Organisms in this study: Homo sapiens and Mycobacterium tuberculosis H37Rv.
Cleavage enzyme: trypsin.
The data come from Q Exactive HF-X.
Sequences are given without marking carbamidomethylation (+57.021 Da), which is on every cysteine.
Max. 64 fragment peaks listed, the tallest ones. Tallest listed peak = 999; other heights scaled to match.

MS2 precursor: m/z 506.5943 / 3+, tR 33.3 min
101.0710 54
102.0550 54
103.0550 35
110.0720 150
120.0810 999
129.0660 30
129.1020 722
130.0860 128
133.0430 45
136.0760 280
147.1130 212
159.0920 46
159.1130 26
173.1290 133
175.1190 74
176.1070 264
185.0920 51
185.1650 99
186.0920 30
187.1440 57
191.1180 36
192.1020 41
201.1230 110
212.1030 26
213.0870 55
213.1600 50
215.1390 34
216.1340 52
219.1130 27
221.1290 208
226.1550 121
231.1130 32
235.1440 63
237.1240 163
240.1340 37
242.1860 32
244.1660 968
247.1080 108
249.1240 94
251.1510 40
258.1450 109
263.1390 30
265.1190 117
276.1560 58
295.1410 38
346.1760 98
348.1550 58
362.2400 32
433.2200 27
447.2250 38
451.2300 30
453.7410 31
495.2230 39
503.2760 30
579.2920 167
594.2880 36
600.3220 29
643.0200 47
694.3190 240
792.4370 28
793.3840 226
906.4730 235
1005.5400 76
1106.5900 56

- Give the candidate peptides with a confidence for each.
  FTYTVLVDGCSKK
Reliability: 0.99

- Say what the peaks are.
  y1+: 147.11
y3+: 362.24
y5+: 579.29
y6+: 694.32
y7+: 793.38
y8+: 906.47
y8++: 453.74
y9+: 1005.54
y9++: 503.28
y10+: 1106.59
b2+: 249.12
y1-H2O+: 129.10
y1-NH3+: 130.09
b2-H2O+: 231.11
b4-H2O+: 495.22
b5-H2O+: 594.29
a2+: 221.13
internal TV-CO: 173.13
internal VL-CO: 185.17
internal TV: 201.12
internal VL: 213.16
internal SK: 216.13
internal TY-CO: 237.12
internal TY-H2O: 247.11
internal TY: 265.12
imm. F: 120.08
imm. C(cam): 133.04
imm. Y: 136.08